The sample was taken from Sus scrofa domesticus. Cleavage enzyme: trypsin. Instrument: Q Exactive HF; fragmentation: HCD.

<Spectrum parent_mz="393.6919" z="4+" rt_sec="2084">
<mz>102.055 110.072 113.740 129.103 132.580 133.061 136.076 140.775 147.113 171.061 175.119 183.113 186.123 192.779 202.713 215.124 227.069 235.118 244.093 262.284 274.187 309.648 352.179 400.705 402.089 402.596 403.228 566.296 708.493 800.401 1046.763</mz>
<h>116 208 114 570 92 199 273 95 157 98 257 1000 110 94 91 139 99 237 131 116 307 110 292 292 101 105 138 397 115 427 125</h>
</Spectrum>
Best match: EVDQDGKPHYEVR (0.99)
Modified residues: none
Precursor error: +0.6 ppm
Bond coverage: 6 of 12
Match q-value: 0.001
Observed mass: 1570.738 Da
Order not fixed by the main ion series: E1-K7
Fragment ions: 102.055 a1 | 110.072 immonium H | 136.076 immonium Y | 175.119 y1 | 186.123 internal GK | 235.118 y5³⁺ | 244.093 internal DQ | 274.187 y2 | 352.179 y5²⁺ | 400.705 y6²⁺ | 403.228 y3 | 566.296 y4 | 800.401 y6